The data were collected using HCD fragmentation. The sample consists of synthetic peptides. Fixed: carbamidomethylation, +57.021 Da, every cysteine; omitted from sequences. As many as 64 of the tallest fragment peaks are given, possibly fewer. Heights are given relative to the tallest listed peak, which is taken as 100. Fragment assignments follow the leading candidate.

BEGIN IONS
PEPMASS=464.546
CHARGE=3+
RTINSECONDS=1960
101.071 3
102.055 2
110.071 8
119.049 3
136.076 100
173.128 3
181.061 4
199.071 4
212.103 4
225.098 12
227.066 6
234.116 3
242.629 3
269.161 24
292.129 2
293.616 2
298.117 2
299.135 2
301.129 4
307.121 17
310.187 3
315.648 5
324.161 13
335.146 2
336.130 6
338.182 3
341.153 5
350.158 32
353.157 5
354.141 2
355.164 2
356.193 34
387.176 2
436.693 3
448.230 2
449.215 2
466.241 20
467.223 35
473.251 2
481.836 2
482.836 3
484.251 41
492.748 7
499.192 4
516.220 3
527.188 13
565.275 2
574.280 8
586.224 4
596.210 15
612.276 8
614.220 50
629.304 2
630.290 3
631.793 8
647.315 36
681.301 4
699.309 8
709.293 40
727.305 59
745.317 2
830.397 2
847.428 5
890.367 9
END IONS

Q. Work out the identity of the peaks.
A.
y2 +HL	269.161
y3 +S	356.193
y4 +Q	484.251
y4++	242.629
y5 +Y	647.315
y5++	324.161
y7 +SL	847.428
y8++ +H	492.748
y9++ +Y	574.280
y10++ +D	631.793
b6	745.317
y3-H2O	338.182
y4-H2O	466.241
y4-NH3	467.223
y4-NH3++	234.116
y5-H2O	629.304
y5-NH3	630.290
y5-NH3++	315.648
y7-NH3	830.397
y9-H2O++	565.275
b2-H2O	227.066
b4-H2O	527.188
b5-H2O	614.220
b6-H2O	727.305
b7-H2O	890.367
a1	102.055
internal HS	225.098
internal YQ	292.129
internal YH	301.129
internal QSH-H2O	335.146
internal QSH	353.157
internal YQSH	516.220
imm. Q	101.071
imm. H	110.071
imm. Y	136.076

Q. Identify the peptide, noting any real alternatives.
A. EDYHSLYQSHL (0.99)

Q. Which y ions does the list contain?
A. y2, y3, y4, y5, y7, y8, y9 and y10.